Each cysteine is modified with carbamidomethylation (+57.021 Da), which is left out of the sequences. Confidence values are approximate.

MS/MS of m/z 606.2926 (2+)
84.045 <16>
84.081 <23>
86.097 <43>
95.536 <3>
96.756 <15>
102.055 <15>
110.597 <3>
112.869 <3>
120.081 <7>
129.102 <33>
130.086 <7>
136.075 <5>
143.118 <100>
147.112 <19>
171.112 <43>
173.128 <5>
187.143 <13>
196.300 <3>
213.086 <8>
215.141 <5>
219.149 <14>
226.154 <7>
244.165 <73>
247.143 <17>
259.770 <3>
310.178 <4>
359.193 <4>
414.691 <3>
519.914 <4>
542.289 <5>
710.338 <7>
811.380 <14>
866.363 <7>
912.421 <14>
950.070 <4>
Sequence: GLETTSTYDPK (0.99)
Modifications: none
Monoisotopic mass: 1210.5717 Da
Error: -0.9 ppm
Bond coverage: 7 of 10
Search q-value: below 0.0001
Neutral mass: 1210.571 Da
Fragment annotation: {"immonium E-H2O": 84.045, "immonium K-NH3": 84.081, "immonium L/I": 86.097, "immonium E": 102.055, "y1-H2O": 129.102, "y1-NH3": 130.086, "immonium Y": 136.075, "a2": 143.118, "y1": 147.112, "b2": 171.112, "int DP": 213.086, "y2-H2O": 226.154, "y2": 244.165, "y3": 359.193, "y6": 710.338, "y7": 811.380, "y8": 912.421}

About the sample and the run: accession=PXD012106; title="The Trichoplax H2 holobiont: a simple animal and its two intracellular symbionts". The specimen is from Trichoplax sp. H2. Digested with trypsin. How were the spectra acquired? On Q Exactive, using HCD.